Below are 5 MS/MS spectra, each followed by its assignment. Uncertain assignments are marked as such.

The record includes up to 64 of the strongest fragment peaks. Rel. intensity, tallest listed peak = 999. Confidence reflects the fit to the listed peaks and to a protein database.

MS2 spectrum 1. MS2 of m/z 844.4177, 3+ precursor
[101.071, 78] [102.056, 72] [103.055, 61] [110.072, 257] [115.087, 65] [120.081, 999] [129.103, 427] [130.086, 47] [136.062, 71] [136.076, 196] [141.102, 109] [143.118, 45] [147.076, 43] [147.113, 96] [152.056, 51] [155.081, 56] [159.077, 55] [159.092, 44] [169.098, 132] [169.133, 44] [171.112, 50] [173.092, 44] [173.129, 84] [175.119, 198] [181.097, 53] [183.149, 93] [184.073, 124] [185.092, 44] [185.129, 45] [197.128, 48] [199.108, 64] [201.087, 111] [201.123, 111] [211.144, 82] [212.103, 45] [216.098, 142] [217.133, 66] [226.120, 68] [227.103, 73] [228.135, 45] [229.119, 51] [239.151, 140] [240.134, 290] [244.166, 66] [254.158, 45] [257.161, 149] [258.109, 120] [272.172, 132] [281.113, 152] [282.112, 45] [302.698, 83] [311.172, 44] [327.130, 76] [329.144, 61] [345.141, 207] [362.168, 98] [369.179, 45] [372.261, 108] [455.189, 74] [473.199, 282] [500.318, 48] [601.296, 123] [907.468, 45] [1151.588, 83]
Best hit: EGLSSGHMPGSINIPFSAVLDSSTK
Assignment confidence: 60%
Other candidates: SSIGGHRASFGGSLHGRASMGAHHR selected as M+1 10%
Peak assignments for the leading candidate:
[101.071, 78] [n/a] [102.056, 72] [a1] [103.055, 61] [n/a] [110.072, 257] [H immonium] [115.087, 65] [n/a] [120.081, 999] [F immonium] [129.103, 427] [y1-H2O] [130.086, 47] [y1-NH3] [136.062, 71] [n/a] [136.076, 196] [n/a] [141.102, 109] [n/a] [143.118, 45] [n/a] [147.076, 43] [n/a] [147.113, 96] [y1] [152.056, 51] [n/a] [155.081, 56] [n/a] [159.077, 55] [a2] [159.092, 44] [y3-H2O 2+] [169.098, 132] [n/a] [169.133, 44] [n/a] [171.112, 50] [n/a] [173.092, 44] [n/a] [173.129, 84] [n/a] [175.119, 198] [n/a] [181.097, 53] [n/a] [183.149, 93] [n/a] [184.073, 124] [n/a] [185.092, 44] [n/a] [185.129, 45] [n/a] [197.128, 48] [n/a] [199.108, 64] [n/a] [201.087, 111] [n/a] [201.123, 111] [n/a] [211.144, 82] [n/a] [212.103, 45] [n/a] [216.098, 142] [n/a] [217.133, 66] [n/a] [226.120, 68] [n/a] [227.103, 73] [n/a] [228.135, 45] [n/a] [229.119, 51] [n/a] [239.151, 140] [n/a] [240.134, 290] [n/a] [244.166, 66] [n/a] [254.158, 45] [n/a] [257.161, 149] [n/a] [258.109, 120] [n/a] [272.172, 132] [n/a] [281.113, 152] [n/a] [282.112, 45] [n/a] [302.698, 83] [n/a] [311.172, 44] [n/a] [327.130, 76] [n/a] [329.144, 61] [n/a] [345.141, 207] [n/a] [362.168, 98] [n/a] [369.179, 45] [b4-H2O] [372.261, 108] [n/a] [455.189, 74] [n/a] [473.199, 282] [n/a] [500.318, 48] [n/a] [601.296, 123] [n/a] [907.468, 45] [y9] [1151.588, 83] [y11]

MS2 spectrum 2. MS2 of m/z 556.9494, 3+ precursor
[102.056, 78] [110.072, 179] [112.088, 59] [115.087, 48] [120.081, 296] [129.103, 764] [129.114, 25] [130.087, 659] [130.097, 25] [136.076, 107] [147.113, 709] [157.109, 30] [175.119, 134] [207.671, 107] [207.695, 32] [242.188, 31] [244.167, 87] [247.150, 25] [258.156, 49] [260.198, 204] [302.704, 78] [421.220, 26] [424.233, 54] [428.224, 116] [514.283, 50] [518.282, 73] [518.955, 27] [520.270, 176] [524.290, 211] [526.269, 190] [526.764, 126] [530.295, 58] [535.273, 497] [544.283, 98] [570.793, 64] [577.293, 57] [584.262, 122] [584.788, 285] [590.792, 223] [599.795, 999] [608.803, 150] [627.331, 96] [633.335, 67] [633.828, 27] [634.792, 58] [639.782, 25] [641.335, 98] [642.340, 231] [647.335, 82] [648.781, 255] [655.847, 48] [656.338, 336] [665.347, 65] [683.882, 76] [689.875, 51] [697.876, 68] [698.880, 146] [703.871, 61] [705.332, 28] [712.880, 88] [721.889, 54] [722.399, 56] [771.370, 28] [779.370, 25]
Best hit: RTS[Phospho]TQERLDEILK
Assignment confidence: 65%
Other candidates: RTST[Phospho]QERLDEILK 30%
Peak assignments for the leading candidate:
[102.056, 78] [E immonium] [110.072, 179] [n/a] [112.088, 59] [R-NH3 immonium] [115.087, 48] [n/a] [120.081, 296] [n/a] [129.103, 764] [y1-H2O] [129.114, 25] [a1] [130.087, 659] [y1-NH3] [130.097, 25] [n/a] [136.076, 107] [n/a] [147.113, 709] [y1] [157.109, 30] [n/a] [175.119, 134] [n/a] [207.671, 107] [n/a] [207.695, 32] [n/a] [242.188, 31] [y2-H2O] [244.167, 87] [n/a] [247.150, 25] [n/a] [258.156, 49] [b2] [260.198, 204] [y2] [302.704, 78] [n/a] [421.220, 26] [b7-H3PO4 2+] [424.233, 54] [n/a] [428.224, 116] [b4-H3PO4] [514.283, 50] [n/a] [518.282, 73] [n/a] [518.955, 27] [n/a] [520.270, 176] [n/a] [524.290, 211] [p-H3PO4 3+] [526.269, 190] [n/a] [526.764, 126] [n/a] [530.295, 58] [n/a] [535.273, 497] [b9-H3PO4 2+] [544.283, 98] [n/a] [570.793, 64] [n/a] [577.293, 57] [n/a] [584.262, 122] [b9 2+] [584.788, 285] [n/a] [590.792, 223] [n/a] [599.795, 999] [b10-H3PO4 2+] [608.803, 150] [n/a] [627.331, 96] [n/a] [633.335, 67] [n/a] [633.828, 27] [n/a] [634.792, 58] [n/a] [639.782, 25] [b10-H2O 2+] [641.335, 98] [n/a] [642.340, 231] [n/a] [647.335, 82] [n/a] [648.781, 255] [b10 2+] [655.847, 48] [n/a] [656.338, 336] [b11-H3PO4 2+] [665.347, 65] [n/a] [683.882, 76] [n/a] [689.875, 51] [n/a] [697.876, 68] [n/a] [698.880, 146] [n/a] [703.871, 61] [n/a] [705.332, 28] [b11 2+] [712.880, 88] [b12-H3PO4 2+] [721.889, 54] [n/a] [722.399, 56] [n/a] [771.370, 28] [n/a] [779.370, 25] [n/a]

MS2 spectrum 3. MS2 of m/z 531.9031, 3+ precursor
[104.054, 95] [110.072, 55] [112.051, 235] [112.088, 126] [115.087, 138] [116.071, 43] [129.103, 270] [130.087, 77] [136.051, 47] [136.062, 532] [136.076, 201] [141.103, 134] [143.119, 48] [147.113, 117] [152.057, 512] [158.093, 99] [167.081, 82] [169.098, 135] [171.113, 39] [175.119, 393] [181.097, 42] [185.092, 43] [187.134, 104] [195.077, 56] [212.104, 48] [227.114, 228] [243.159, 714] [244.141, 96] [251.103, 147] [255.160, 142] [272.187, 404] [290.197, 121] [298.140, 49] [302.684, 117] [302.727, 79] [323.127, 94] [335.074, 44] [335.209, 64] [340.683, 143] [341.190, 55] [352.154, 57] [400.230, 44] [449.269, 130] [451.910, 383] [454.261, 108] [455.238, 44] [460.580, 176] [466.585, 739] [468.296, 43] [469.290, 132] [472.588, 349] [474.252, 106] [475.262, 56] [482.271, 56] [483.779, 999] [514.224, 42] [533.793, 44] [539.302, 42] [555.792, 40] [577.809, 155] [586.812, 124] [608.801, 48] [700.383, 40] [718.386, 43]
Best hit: SRPNS[Phospho]RPTS[Phospho]IYR
Assignment confidence: 55%
Other candidates: SRPNS[Phospho]RPT[Phospho]SIYR 20%
Peak assignments for the leading candidate:
[104.054, 95] [n/a] [110.072, 55] [n/a] [112.051, 235] [n/a] [112.088, 126] [R-NH3 immonium] [115.087, 138] [n/a] [116.071, 43] [n/a] [129.103, 270] [n/a] [130.087, 77] [n/a] [136.051, 47] [n/a] [136.062, 532] [n/a] [136.076, 201] [Y immonium] [141.103, 134] [n/a] [143.119, 48] [n/a] [147.113, 117] [n/a] [152.057, 512] [n/a] [158.093, 99] [y1-NH3] [167.081, 82] [n/a] [169.098, 135] [n/a] [171.113, 39] [n/a] [175.119, 393] [y1] [181.097, 42] [n/a] [185.092, 43] [n/a] [187.134, 104] [n/a] [195.077, 56] [n/a] [212.104, 48] [n/a] [227.114, 228] [b2-NH3] [243.159, 714] [n/a] [244.141, 96] [b2] [251.103, 147] [n/a] [255.160, 142] [n/a] [272.187, 404] [n/a] [290.197, 121] [n/a] [298.140, 49] [n/a] [302.684, 117] [n/a] [302.727, 79] [n/a] [323.127, 94] [n/a] [335.074, 44] [n/a] [335.209, 64] [n/a] [340.683, 143] [b6-H3PO4 2+] [341.190, 55] [b3] [352.154, 57] [n/a] [400.230, 44] [n/a] [449.269, 130] [n/a] [451.910, 383] [n/a] [454.261, 108] [n/a] [455.238, 44] [b4] [460.580, 176] [n/a] [466.585, 739] [n/a] [468.296, 43] [n/a] [469.290, 132] [n/a] [472.588, 349] [n/a] [474.252, 106] [n/a] [475.262, 56] [n/a] [482.271, 56] [n/a] [483.779, 999] [n/a] [514.224, 42] [n/a] [533.793, 44] [n/a] [539.302, 42] [n/a] [555.792, 40] [n/a] [577.809, 155] [n/a] [586.812, 124] [n/a] [608.801, 48] [n/a] [700.383, 40] [n/a] [718.386, 43] [y6-H3PO4]

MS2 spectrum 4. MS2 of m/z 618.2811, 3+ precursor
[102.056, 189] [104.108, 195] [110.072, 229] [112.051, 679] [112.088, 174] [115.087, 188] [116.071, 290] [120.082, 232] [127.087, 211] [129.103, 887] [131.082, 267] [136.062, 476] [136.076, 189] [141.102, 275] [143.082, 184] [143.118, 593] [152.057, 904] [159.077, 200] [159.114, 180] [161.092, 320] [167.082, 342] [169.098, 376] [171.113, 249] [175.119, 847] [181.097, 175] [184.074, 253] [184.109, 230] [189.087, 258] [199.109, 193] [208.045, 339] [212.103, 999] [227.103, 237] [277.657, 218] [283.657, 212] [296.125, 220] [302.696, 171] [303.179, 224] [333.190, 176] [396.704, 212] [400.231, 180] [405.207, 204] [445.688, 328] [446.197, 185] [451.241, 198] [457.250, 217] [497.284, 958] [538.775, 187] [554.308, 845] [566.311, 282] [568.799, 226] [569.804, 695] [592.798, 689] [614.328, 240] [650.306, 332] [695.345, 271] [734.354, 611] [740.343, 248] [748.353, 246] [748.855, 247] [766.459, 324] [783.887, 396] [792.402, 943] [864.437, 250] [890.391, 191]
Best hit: TSVS[Phospho]VDGGPRPMPESTR
Assignment confidence: 90%
Peak assignments:
[102.056, 189] [E immonium] [104.108, 195] [n/a] [110.072, 229] [n/a] [112.051, 679] [n/a] [112.088, 174] [R-NH3 immonium] [115.087, 188] [n/a] [116.071, 290] [n/a] [120.082, 232] [n/a] [127.087, 211] [n/a] [129.103, 887] [n/a] [131.082, 267] [n/a] [136.062, 476] [n/a] [136.076, 189] [n/a] [141.102, 275] [n/a] [143.082, 184] [n/a] [143.118, 593] [n/a] [152.057, 904] [n/a] [159.077, 200] [n/a] [159.114, 180] [n/a] [161.092, 320] [a2] [167.082, 342] [n/a] [169.098, 376] [n/a] [171.113, 249] [n/a] [175.119, 847] [y1] [181.097, 175] [n/a] [184.074, 253] [n/a] [184.109, 230] [n/a] [189.087, 258] [b2] [199.109, 193] [n/a] [208.045, 339] [n/a] [212.103, 999] [n/a] [227.103, 237] [n/a] [277.657, 218] [n/a] [283.657, 212] [n/a] [296.125, 220] [n/a] [302.696, 171] [n/a] [303.179, 224] [n/a] [333.190, 176] [n/a] [396.704, 212] [n/a] [400.231, 180] [n/a] [405.207, 204] [n/a] [445.688, 328] [n/a] [446.197, 185] [n/a] [451.241, 198] [n/a] [457.250, 217] [n/a] [497.284, 958] [n/a] [538.775, 187] [n/a] [554.308, 845] [n/a] [566.311, 282] [n/a] [568.799, 226] [n/a] [569.804, 695] [n/a] [592.798, 689] [y11 2+] [614.328, 240] [n/a] [650.306, 332] [y12 2+] [695.345, 271] [n/a] [734.354, 611] [y14-H3PO4 2+] [740.343, 248] [b15-H3PO4 2+] [748.353, 246] [n/a] [748.855, 247] [n/a] [766.459, 324] [n/a] [783.887, 396] [y15-H3PO4 2+] [792.402, 943] [n/a] [864.437, 250] [n/a] [890.391, 191] [n/a]

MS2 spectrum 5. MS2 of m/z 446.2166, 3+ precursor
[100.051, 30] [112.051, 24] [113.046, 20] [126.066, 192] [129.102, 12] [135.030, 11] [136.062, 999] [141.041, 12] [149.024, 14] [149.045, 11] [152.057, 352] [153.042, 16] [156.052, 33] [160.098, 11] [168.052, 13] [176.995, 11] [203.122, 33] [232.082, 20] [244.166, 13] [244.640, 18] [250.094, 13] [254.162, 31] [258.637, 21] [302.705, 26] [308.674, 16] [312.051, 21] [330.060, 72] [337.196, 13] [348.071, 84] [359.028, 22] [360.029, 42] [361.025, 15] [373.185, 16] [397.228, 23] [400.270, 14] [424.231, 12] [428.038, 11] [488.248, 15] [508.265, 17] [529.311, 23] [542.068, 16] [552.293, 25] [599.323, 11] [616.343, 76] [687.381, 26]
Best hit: RPT[Phospho]SQASERPK
Assignment confidence: 50%
Other candidates: RPTS[Phospho]QASERPK 40%
Peak assignments for the leading candidate:
[100.051, 30] [n/a] [112.051, 24] [n/a] [113.046, 20] [n/a] [126.066, 192] [n/a] [129.102, 12] [y1-H2O] [135.030, 11] [n/a] [136.062, 999] [n/a] [141.041, 12] [n/a] [149.024, 14] [n/a] [149.045, 11] [n/a] [152.057, 352] [n/a] [153.042, 16] [n/a] [156.052, 33] [n/a] [160.098, 11] [n/a] [168.052, 13] [n/a] [176.995, 11] [n/a] [203.122, 33] [n/a] [232.082, 20] [n/a] [244.166, 13] [y2] [244.640, 18] [n/a] [250.094, 13] [n/a] [254.162, 31] [b2] [258.637, 21] [n/a] [302.705, 26] [n/a] [308.674, 16] [y5 2+] [312.051, 21] [n/a] [330.060, 72] [n/a] [337.196, 13] [b3-H3PO4] [348.071, 84] [n/a] [359.028, 22] [n/a] [360.029, 42] [n/a] [361.025, 15] [n/a] [373.185, 16] [n/a] [397.228, 23] [n/a] [400.270, 14] [y3] [424.231, 12] [b4-H3PO4] [428.038, 11] [n/a] [488.248, 15] [n/a] [508.265, 17] [n/a] [529.311, 23] [y4] [542.068, 16] [n/a] [552.293, 25] [b5-H3PO4] [599.323, 11] [n/a] [616.343, 76] [y5] [687.381, 26] [y6]

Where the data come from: The analysed material came from Neurospora crassa. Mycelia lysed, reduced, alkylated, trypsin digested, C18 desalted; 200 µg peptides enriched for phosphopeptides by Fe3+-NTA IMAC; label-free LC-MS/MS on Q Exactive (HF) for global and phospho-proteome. Protein cleavage by trypsin.